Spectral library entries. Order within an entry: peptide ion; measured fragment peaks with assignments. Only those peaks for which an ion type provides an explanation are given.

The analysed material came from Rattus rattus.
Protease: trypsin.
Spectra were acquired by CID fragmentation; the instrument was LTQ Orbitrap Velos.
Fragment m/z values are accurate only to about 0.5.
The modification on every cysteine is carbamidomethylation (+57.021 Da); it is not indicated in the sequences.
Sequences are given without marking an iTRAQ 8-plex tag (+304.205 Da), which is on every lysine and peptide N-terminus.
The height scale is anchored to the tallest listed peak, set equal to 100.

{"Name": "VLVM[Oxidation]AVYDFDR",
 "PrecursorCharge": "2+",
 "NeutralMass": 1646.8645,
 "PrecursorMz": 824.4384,
 "mz": [376.5, 404.5, 420.4, 437.4, 517.5, 616.6, 715.6, 834.6, 885.7, 886.6, 933.8, 1032.5, 1131.6, 1211.7, 1212.7, 1244.6, 1245.6, 1473.8],
 "relInt": [19, 100, 40, 58, 45, 49, 30, 22, 61, 27, 23, 38, 32, 33, 20, 67, 43, 19],
 "label": ["a(1)", "b(1)", "y(3)-17", "y(3)", "b(2)", "b(3)", "y(5)", "b(5)", "y(7)", "y(7) isotope", "b(6)", "y(8)", "y(9)", "b(8)", "b(8) isotope", "y(10)", "y(10) isotope", "b(10)"]}
Certainty: 99%

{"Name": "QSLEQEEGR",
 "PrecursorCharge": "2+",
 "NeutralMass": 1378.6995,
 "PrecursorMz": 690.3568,
 "mz": [232.1, 361.3, 433.3, 434.3, 490.3, 502.3, 600.3, 605.5, 615.4, 618.3, 619.3, 633.4, 729.4, 747.4, 762.5, 763.6, 860.5, 861.5, 890.6, 929.4, 947.5, 948.5, 1019.6, 1020.6, 1148.6, 1149.6],
 "relInt": [20, 25, 62, 8, 11, 8, 14, 7, 12, 43, 9, 14, 12, 25, 33, 7, 35, 12, 11, 9, 100, 35, 21, 8, 28, 12],
 "label": ["y(2)", "y(3)", "b(1)", "b(1) isotope", "y(4)", "b(2)-18", "y(5)-18", "a(3)", "b(3)-18", "y(5)", "y(5) isotope", "b(3)", "y(6)-18", "y(6)", "b(4)", "b(4) isotope", "y(7)", "y(7) isotope", "b(5)", "y(8)-18", "y(8)", "y(8) isotope", "b(6)", "b(6) isotope", "b(7)", "b(7) isotope"]}
Certainty: 99%

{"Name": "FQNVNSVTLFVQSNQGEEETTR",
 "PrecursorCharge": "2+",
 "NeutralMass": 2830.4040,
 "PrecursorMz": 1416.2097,
 "mz": [452.3, 580.3, 635.4, 694.4, 695.5, 793.5, 821.5, 907.6, 908.6, 976.6, 994.6, 995.6, 1063.5, 1064.5, 1065.7, 1075.6, 1076.7, 1093.5, 1094.5, 1133.5, 1150.5, 1151.5, 1176.6, 1194.6, 1195.7, 1260.5, 1261.5, 1262.5, 1278.5, 1279.5, 1289.7, 1307.7, 1308.7, 1377.6, 1378.6, 1454.8, 1455.8, 1507.7, 1524.7, 1525.7, 1553.8, 1554.9, 1637.7, 1638.7, 1681.8, 1682.9, 1721.7, 1722.8, 1738.8, 1739.8, 1837.9, 1839.0, 1925.0, 1926.0],
 "relInt": [16, 18, 17, 38, 9, 38, 19, 37, 12, 17, 28, 11, 21, 12, 13, 36, 19, 38, 12, 8, 69, 30, 25, 27, 10, 18, 46, 23, 51, 31, 32, 27, 15, 77, 40, 35, 22, 12, 96, 75, 43, 17, 56, 42, 23, 10, 17, 11, 100, 86, 21, 23, 27, 16],
 "label": ["b(1)", "b(2)", "y(5)", "b(3)", "b(3) isotope", "b(4)", "y(7)", "b(5)", "b(5) isotope", "b(6)-18", "b(6)", "b(6) isotope", "y(9)", "y(9) isotope", "a(7)", "b(7)-18", "b(7)-18 isotope", "b(7)", "b(7) isotope", "y(10)-17", "y(10)", "y(10) isotope", "b(8)-18", "b(8)", "b(8) isotope", "y(11)-18", "y(11)-17", "y(11)-17 isotope", "y(11)", "y(11) isotope", "b(9)-18", "b(9)", "b(9) isotope", "y(12)", "y(12) isotope", "b(10)", "b(10) isotope", "y(13)-17", "y(13)", "y(13) isotope", "b(11)", "b(11) isotope", "y(14)", "y(14) isotope", "b(12)", "b(12) isotope", "y(15)-17", "y(15)-17 isotope", "y(15)", "y(15) isotope", "y(16)", "y(16) isotope", "y(17)", "y(17) isotope"]}
Certainty: 99%

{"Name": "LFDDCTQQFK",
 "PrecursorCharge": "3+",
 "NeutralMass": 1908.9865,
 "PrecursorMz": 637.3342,
 "mz": [364.0, 418.5, 419.4, 451.4, 452.4, 549.4, 565.4, 584.0, 592.7, 598.4, 599.4, 657.0, 680.5, 709.5, 726.5, 727.6, 730.6, 747.1, 795.5, 837.6, 854.6, 955.5, 956.5, 1056.5, 1057.6, 1184.5, 1185.6],
 "relInt": [6, 33, 9, 93, 22, 6, 16, 16, 9, 100, 20, 67, 8, 14, 41, 12, 75, 6, 13, 5, 6, 18, 7, 14, 6, 11, 5],
 "label": ["y(3)^2", "b(1)", "b(1) isotope", "y(1)", "y(1) isotope", "y(6)-18^2", "b(2)", "b(7)-18^2", "b(7)^2", "y(2)", "y(2) isotope", "b(8)^2", "b(3)", "y(3)-17", "y(3)", "y(3) isotope", "b(9)^2", "y(9)^2", "b(4)", "y(4)-17", "y(4)", "b(5)", "b(5) isotope", "b(6)", "b(6) isotope", "b(7)", "b(7) isotope"]}
Certainty: 99%